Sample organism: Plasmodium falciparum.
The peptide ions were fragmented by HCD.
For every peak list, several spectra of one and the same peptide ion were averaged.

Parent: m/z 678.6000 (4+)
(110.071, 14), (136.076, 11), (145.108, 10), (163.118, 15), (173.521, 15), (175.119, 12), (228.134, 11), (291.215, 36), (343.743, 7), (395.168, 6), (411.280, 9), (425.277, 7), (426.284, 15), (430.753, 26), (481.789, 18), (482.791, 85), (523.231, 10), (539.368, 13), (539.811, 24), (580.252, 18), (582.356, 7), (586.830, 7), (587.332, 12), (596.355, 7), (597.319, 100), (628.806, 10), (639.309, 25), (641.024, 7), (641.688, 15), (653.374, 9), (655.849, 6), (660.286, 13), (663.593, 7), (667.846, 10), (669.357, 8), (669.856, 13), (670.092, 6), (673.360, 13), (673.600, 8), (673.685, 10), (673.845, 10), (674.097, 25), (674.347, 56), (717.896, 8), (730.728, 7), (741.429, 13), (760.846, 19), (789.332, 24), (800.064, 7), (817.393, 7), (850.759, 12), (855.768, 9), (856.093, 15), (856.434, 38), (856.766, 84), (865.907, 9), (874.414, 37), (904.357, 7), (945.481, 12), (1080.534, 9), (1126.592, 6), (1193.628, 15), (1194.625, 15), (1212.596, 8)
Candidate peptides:
1) (itraq4)-GLVK(itraq4)YDNINETK(itraq4)DEHTC(cam)SR: high
Molecular formula: C106[13C]9H187N32[15N]3O38S
Calculated mass: 2710.3710 Da
Cleavages seen: 12 of 18
Source protein: Serine-repeat antigen protein 6 (SERA6, Q9TY96)
Protein's organism: Plasmodium falciparum
Order not fixed by the main ion series: G1-K4, T11-K12, T16-S18
Labelled peaks:
* 175.119 = y1 +R
* 523.231 = y4 +TC(cam)S
* 660.286 = y5 +H
* 789.332 = y6 +E
* 395.168 = y6(2+)
* 904.357 = y7 +D
* 639.309 = y9(2+) +TK(itraq4)
* 760.846 = y11(2+) +NE
* 817.393 = y12(2+) +I
* 874.414 = y13(2+) +N
* 343.743 = b4(2+)
* 425.277 = b5(2+) +Y
* 482.791 = b6(2+) +D
* 539.811 = b7(2+) +N
* 596.355 = b8(2+) +I
* 653.374 = b9(2+) +N
* 717.896 = b10(2+) +E
* 641.688 = b13(3+) +TK(itraq4)D
* 865.907 = y13-17(2+)
* 674.097 = prec-18(4+)
* 674.347 = prec-17(4+)
* 228.134 = internal NI
* 110.071 = immonium H
* 136.076 = immonium Y
* 145.108 = cleaved tag